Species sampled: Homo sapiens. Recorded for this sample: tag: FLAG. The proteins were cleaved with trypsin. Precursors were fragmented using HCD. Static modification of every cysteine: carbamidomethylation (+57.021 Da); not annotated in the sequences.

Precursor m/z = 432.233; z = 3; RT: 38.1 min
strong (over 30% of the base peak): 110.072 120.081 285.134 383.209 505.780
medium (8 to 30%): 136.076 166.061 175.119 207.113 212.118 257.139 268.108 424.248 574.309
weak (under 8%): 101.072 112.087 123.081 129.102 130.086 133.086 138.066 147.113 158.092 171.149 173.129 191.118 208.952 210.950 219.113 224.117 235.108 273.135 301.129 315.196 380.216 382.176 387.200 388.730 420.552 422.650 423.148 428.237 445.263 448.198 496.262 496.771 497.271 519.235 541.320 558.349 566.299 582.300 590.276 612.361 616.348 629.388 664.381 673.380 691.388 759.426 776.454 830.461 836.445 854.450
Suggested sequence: FHYAFALNRR 99%
Mods: none
Formula: C61H87N19O13
Calculated monoisotopic mass: 1293.6731 Da
Intensity explained: 82%
Order not fixed by the main ion series: N8-R9
Labelled peaks: 505.780 -> y8++, 383.209 -> y9+++, 110.072 -> immonium H, 285.134 -> b2, 120.081 -> immonium F, 424.248 -> y7++, 175.119 -> y1, 136.076 -> immonium Y, 257.139 -> a2, 574.309 -> y9++, 207.113 -> internal-YA-CO, 235.108 -> internal-YA, 759.426 -> y6-NH3, 388.730 -> y6++, 612.361 -> y5-NH3, 273.135 -> internal-HY-CO, 301.129 -> internal-HY, 541.320 -> y4-NH3, 112.087 -> immonium R-NH3, 830.461 -> y7-NH3, 428.237 -> y3-NH3, 191.118 -> internal-AF-CO, 448.198 -> b3, 219.113 -> internal-AF, 497.271 -> y8-NH3++, 382.176 -> internal-YAF, 315.196 -> y5++, 380.216 -> y6-NH3++, 445.263 -> y3, 629.388 -> y5, 776.454 -> y6, 519.235 -> b4, 558.349 -> y4, 158.092 -> y1-NH3